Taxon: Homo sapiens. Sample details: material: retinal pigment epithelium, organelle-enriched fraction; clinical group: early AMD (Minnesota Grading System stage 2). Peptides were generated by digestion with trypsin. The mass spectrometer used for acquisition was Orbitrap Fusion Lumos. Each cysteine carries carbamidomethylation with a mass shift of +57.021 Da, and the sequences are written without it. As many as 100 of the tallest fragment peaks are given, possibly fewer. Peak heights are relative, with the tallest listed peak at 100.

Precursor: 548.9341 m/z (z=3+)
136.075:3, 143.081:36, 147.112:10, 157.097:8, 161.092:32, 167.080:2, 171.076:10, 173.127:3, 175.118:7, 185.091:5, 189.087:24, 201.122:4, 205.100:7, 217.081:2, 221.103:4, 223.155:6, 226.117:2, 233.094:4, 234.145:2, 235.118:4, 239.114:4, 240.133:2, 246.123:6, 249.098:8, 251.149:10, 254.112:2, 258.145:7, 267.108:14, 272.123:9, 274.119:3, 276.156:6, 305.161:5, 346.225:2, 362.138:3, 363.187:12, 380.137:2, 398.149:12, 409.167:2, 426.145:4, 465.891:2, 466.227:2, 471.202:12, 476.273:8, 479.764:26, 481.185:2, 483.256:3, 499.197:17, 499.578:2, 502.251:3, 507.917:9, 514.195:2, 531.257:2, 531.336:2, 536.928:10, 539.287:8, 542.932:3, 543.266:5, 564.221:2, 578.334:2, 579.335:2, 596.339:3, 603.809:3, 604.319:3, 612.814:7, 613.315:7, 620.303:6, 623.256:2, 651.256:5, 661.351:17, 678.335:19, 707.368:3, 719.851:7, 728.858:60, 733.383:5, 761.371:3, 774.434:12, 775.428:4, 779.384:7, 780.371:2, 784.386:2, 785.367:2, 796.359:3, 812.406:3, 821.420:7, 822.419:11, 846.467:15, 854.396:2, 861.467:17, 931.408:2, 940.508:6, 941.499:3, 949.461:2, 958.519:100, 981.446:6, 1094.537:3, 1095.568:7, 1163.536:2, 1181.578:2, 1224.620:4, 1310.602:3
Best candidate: STTMEHPSLGQLSEK
Confidence in the match: almost certain
Chemical formula: C68H113N19O26S
Calculated mass: 1643.7825 Da
Mass error: -1.2 ppm
Share of listed intensity explained: 68%
Cleavages seen: 13 of 14
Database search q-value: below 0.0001
Precursor neutral mass: 1643.780 Da
Residues the ladder does not order: G10-Q11
Matched peaks: 147.112 -> y1, 276.156 -> y2, 363.187 -> y3, 476.273 -> y4, 661.351 -> y6, 774.434 -> y7, 861.467 -> y8, 958.519 -> y9, 479.764 -> y9++, 1095.568 -> y10, 1224.620 -> y11, 612.814 -> y11++, 678.335 -> y12++, 728.858 -> y13++, 779.384 -> y14++, 189.087 -> b2, 258.145 -> y2-H2O, 940.508 -> y9-H2O, 941.499 -> y9-NH3, 539.287 -> y10-H2O++, 603.809 -> y11-H2O++, 719.851 -> y13-H2O++, 171.076 -> b2-H2O, 272.123 -> b3-H2O, 161.092 -> a2, 542.932 -> p-H2O+++, 157.097 -> int. PS-CO, 167.080 -> int. PS-H2O, 173.127 -> int. SL-CO, 185.091 -> int. PS, 201.122 -> int. SL, 205.100 -> int. TM-CO, 217.081 -> int. SE, 233.094 -> int. TM, 235.118 -> int. HP, 239.114 -> int. EH-CO, 249.098 -> int. EH-H2O, 267.108 -> int. EH, 362.138 -> int. TME, 380.137 -> int. MEH-H2O, 398.149 -> int. MEH, 483.256 -> int. PSLGQ, 499.197 -> int. TMEH, 596.339 -> int. PSLGQL, 543.266 -> p-H2O+++ M+1, 613.315 -> y11++ M+1